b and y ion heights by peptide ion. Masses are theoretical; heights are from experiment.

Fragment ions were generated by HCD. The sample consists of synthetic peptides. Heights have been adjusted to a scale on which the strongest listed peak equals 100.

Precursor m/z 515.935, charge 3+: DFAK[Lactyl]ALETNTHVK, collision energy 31
147.113 : 100 y1; 192.124 : 1 y3(2+); 242.648 : 1 y4(2+); 263.103 : 33 b2; 267.632 : 1 b4(2+); 299.669 : 1 y5(2+); 334.140 : 5 b3; 350.193 : 5 y6(2+); 383.240 : 13 y3; 424.213 : 3 b7(2+);
471.256 : 4 y8(2+); 484.288 : 7 y4; 506.775 : 4 y9(2+); 534.256 : 5 b4; 582.283 : 1 b10(2+); 598.331 : 14 y5; 605.293 : 14 b5; 606.833 : 5 y10(2+); 642.351 : 49 y11(2+); 699.378 : 24 y6;
718.377 : 1 b6; 828.421 : 16 y7; 941.505 : 26 y8; 1012.542 : 23 y9

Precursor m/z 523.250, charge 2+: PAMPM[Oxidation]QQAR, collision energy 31
169.097 : 100 b2; 175.119 : 5 y1; 246.156 : 1 y2; 300.138 : 14 b3; 325.158 : 2 y5(2+); 373.684 : 22 y6(2+); 397.190 : 1 b4; 439.205 : 9 y7(2+); 502.273 : 5 y4; 544.226 : 1 b5;
649.309 : 3 y5; 746.361 : 49 y6; 800.343 : 1 b7; 871.380 : 1 b8; 877.402 : 11 y7; 948.439 : 7 y8

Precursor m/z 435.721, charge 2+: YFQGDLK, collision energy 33
147.113 : 68 y1; 260.197 : 100 y2; 311.139 : 11 b2; 375.224 : 10 y3; 432.245 : 42 y4; 560.304 : 47 y5; 707.372 : 74 y6

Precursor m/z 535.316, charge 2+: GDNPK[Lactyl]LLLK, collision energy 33
147.113 : 48 y1; 173.056 : 21 b2; 260.197 : 31 y2; 287.099 : 5 b3; 373.281 : 18 y3; 384.151 : 2 b4; 392.271 : 68 y6(2+); 449.292 : 3 y7(2+); 486.365 : 30 y4; 686.481 : 21 y5;
697.352 : 2 b6; 783.534 : 100 y6; 897.577 : 12 y7